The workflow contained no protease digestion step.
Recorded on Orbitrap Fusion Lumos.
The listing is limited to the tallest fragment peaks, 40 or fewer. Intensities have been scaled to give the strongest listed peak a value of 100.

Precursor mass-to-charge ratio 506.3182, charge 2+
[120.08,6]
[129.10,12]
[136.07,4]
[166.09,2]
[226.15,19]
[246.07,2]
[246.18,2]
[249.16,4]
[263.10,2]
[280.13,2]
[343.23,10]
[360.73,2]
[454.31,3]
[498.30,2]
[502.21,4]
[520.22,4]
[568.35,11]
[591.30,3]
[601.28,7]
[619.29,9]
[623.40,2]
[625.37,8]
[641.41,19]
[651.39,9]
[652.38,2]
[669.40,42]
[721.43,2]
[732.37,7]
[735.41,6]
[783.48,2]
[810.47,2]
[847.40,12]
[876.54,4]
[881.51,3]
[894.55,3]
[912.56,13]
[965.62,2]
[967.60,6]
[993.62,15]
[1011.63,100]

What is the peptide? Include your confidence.
RLALNTPKV
Estimated confidence: very high, 99%
Other candidates: none close

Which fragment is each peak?
1011.63	prec+
669.40	b6+
641.41	a6+
568.35	b5+
343.23	y3+
651.39	b6-H2O+
876.54	b8-H2O+
894.55	b8+
454.31	b4+
246.18	y2+

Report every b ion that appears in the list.
b4, b5, b6 and b8.